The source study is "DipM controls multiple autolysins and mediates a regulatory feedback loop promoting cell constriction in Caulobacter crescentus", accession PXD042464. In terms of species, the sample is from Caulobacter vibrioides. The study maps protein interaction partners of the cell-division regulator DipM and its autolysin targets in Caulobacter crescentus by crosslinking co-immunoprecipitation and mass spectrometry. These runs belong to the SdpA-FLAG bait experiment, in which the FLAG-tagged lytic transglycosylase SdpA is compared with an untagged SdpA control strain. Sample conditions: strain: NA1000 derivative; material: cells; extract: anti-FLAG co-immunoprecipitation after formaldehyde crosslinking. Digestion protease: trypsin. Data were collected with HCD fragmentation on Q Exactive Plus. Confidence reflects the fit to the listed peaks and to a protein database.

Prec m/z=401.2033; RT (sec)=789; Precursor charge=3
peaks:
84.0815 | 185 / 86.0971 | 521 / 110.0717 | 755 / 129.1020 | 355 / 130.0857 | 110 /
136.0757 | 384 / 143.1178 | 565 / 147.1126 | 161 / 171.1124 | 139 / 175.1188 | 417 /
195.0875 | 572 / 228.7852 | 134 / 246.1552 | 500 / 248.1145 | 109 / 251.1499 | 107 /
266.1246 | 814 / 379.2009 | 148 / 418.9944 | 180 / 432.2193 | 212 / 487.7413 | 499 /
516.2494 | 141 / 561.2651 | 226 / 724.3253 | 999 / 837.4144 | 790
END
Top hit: VAGHLYEGEAR
Confidence: 99%
Elemental formula: C52H80N16O17 | Calculated mass: 1200.5887 Da | Mass error: -0.6 ppm | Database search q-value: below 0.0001 | Residues the ladder does not order: V1-A2, G8-E9
Marked peaks: 86.10 -> imm(L/I); 110.07 -> imm(H); 136.08 -> imm(Y); 143.12 -> a2; 171.11 -> b2; 175.12 -> y1; 195.09 -> internal GH; 246.16 -> y2; 251.15 -> internal HL; 266.12 -> internal AGH; 432.22 -> y4; 487.74 -> y8++; 516.25 -> y9++; 561.27 -> y5; 724.33 -> y6; 837.41 -> y7